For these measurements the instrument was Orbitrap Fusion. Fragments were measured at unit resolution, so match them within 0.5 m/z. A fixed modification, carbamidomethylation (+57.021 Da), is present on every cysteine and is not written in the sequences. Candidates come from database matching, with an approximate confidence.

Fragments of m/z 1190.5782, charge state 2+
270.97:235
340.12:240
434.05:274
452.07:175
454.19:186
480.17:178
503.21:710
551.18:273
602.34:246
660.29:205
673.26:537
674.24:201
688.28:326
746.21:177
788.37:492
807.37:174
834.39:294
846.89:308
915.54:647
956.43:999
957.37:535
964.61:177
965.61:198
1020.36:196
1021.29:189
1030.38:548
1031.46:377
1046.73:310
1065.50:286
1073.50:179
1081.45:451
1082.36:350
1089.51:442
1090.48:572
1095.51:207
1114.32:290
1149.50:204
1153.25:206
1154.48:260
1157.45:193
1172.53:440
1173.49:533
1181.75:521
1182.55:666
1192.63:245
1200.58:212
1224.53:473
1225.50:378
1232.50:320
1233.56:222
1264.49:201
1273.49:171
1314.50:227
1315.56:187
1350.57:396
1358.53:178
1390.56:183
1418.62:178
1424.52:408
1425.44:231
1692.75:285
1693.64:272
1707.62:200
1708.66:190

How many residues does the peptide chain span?
Residue count: 23.

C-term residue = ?
Lysine, K.

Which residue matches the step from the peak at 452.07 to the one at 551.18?
That is a gap of 99.11, so it matches valine (V) (residue mass 99.07).

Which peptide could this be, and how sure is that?
NSSYVHGGLDSNGK(+8.01)PADAVYGQK(+8.01) [very high, 99%]

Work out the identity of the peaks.
270.97 b3-H2O
340.12 y3
434.05 b4-H2O
452.07 b4
503.21 y4
551.18 b5
602.34 y5
660.29 a6
673.26 y6
674.24 y6 isotope
688.28 b6
788.37 y7
846.89 y17++
915.54 y18++ or b9
956.43 y9
957.37 y9 isotope
1030.38 b10
1031.46 b10 isotope
1046.73 y20++
1090.48 y21++
1149.50 y11
1181.75 precursor-H2O++
1182.55 precursor-NH3++
1350.57 y13
1424.52 b14
1425.44 b14 isotope
1692.75 y17
1693.64 y17 isotope
1707.62 b17
1708.66 b17 isotope

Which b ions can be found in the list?
b4, b5, b6, b10, b14 and b17.